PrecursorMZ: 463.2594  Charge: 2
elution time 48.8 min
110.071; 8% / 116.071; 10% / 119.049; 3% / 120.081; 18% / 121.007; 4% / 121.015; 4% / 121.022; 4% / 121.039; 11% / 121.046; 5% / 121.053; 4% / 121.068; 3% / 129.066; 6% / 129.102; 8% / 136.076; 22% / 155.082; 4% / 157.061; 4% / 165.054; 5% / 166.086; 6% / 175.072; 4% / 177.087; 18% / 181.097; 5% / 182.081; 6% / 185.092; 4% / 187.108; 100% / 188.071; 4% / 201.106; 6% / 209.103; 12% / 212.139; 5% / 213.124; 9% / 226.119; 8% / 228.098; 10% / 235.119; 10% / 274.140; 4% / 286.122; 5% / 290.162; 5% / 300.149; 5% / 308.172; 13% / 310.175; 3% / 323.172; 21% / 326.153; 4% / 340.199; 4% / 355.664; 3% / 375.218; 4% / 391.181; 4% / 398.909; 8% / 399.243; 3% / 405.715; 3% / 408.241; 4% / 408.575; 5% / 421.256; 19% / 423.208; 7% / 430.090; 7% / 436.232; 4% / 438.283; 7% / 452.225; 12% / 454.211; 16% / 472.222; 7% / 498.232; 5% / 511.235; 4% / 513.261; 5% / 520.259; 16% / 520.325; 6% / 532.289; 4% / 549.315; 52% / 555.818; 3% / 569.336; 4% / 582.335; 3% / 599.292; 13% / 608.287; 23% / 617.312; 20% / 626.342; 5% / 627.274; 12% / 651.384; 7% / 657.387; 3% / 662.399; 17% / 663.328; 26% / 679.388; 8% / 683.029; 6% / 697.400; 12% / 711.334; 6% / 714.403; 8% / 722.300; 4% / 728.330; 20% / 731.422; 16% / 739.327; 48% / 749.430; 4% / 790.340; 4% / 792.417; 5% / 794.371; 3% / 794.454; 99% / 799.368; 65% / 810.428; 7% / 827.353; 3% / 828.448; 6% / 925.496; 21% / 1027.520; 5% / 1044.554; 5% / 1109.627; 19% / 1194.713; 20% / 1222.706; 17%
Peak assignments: {"H immonium": 110.07, "y2": 177.09, "b2": 209.10, "b3-18": 290.16, "b3": 308.17, "b7(2+)": 375.22, "b4": 421.26, "b5-17": 532.29, "b5": 549.32, "b6": 662.40, "b7-18": 731.42, "b7": 749.43}
Candidates, best first:
1. HAVLQISSA | 0.99
Precursor error: +1.5 ppm | Cleavages seen: 6 of 8 | From protein: Basement membrane-specific heparan sulfate proteoglycan core protein (HSPG2, P98160) | Residues: 3167-3175 | Species: Homo sapiens

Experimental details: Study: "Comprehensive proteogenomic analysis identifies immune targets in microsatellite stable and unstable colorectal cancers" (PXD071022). Sample origin: Homo sapiens. Sample details: material: primary tumor tissue (colon); clinical group: colorectal adenocarcinoma; extract: HLA class I peptides (W6/32 immunoprecipitation). Digestion enzyme: none used. MS instrument: Orbitrap Ascend.